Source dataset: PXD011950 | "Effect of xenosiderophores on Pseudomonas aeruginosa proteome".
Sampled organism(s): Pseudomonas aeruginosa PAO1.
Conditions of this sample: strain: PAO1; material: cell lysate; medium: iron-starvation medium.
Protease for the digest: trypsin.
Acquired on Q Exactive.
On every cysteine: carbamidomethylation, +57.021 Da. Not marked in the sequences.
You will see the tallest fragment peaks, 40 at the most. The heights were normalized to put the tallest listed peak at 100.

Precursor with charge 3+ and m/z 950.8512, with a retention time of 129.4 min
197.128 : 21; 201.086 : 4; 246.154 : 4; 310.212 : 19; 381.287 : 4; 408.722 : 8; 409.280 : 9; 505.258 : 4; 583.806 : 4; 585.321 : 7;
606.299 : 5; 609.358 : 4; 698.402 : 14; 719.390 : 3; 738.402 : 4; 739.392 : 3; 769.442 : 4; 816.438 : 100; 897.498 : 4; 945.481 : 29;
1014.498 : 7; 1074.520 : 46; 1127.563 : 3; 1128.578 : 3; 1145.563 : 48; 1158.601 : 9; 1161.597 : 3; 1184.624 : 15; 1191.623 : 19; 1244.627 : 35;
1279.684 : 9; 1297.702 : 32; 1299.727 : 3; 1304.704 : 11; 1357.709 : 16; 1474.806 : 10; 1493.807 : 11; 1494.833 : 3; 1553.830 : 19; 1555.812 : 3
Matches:
* DLDKLLAQETGLPVIVAEEPLTCVAR, 99%
Elemental formula: C125H212N32O41S; Explained intensity: 86%; Bond coverage: 16 of 25; Source protein: Cell shape-determining protein MreB (mreB, Q9HVU0); Measured neutral mass: 2849.532 Da
Ion assignments:
197.128 : 21 internal PV; 201.086 : 4 internal AE; 246.154 : 4 y2; 310.212 : 19 internal LPV; 381.287 : 4 n/a; 408.722 : 8 y7++; 409.280 : 9 internal PVIV; 505.258 : 4 y4; 583.806 : 4 b11-H2O++; 585.321 : 7 b5;
606.299 : 5 y5; 609.358 : 4 internal PVIVAE; 698.402 : 14 b6; 719.390 : 3 y6; 738.402 : 4 b14-H2O++; 739.392 : 3 n/a; 769.442 : 4 b7; 816.438 : 100 y7; 897.498 : 4 b8; 945.481 : 29 y8;
1014.498 : 7 n/a; 1074.520 : 46 y9; 1127.563 : 3 y10-H2O; 1128.578 : 3 n/a; 1145.563 : 48 y10; 1158.601 : 9 n/a; 1161.597 : 3 n/a; 1184.624 : 15 b11; 1191.623 : 19 n/a; 1244.627 : 35 y11;
1279.684 : 9 b12-H2O; 1297.702 : 32 b12; 1299.727 : 3 n/a; 1304.704 : 11 n/a; 1357.709 : 16 y12; 1474.806 : 10 n/a; 1493.807 : 11 b14; 1494.833 : 3 n/a; 1553.830 : 19 y14; 1555.812 : 3 n/a